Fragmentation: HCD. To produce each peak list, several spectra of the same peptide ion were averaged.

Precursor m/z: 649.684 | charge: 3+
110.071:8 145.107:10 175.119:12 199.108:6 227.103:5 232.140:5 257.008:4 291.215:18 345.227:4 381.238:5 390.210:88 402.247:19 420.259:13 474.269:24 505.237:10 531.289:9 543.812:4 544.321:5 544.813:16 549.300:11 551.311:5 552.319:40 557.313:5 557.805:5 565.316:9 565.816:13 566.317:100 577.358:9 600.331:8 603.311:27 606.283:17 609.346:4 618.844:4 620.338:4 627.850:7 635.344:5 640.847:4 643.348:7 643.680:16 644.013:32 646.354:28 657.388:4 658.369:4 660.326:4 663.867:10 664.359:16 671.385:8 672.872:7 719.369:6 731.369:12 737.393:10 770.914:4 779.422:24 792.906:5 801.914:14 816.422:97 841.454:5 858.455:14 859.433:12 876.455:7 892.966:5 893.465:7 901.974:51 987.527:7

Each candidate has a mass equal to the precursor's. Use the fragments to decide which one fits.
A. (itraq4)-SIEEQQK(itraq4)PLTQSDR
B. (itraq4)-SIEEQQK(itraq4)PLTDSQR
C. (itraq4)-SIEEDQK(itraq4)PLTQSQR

B = (itraq4)-SIEEQQK(itraq4)PLTDSQR.

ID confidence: 0.99
Fragment annotation:
566.317 b7^2+
816.422 y7
390.210 y3
644.013 precursor-NH3^3+
603.311 b4
474.269 b3
779.422 b11^2+
606.283 y5
664.359 y10-NH3^2+
544.813 y8^2+
643.680 precursor-H2O^3+
858.455 y13^2+
801.914 y12^2+
731.369 b5
175.119 y1
859.433 b6
145.107 whole tag
505.237 y4
737.393 y11^2+
663.867 y10-H2O^2+
600.331 y9-NH3^2+
671.385 b9^2+
672.872 y10^2+
719.369 y6
557.313 b7-H2O^2+
232.140 b1
557.805 b7-NH3^2+
792.906 y12-H2O^2+
770.914 b11-NH3^2+
658.369 int(EQQK(itraq4))
345.227 b2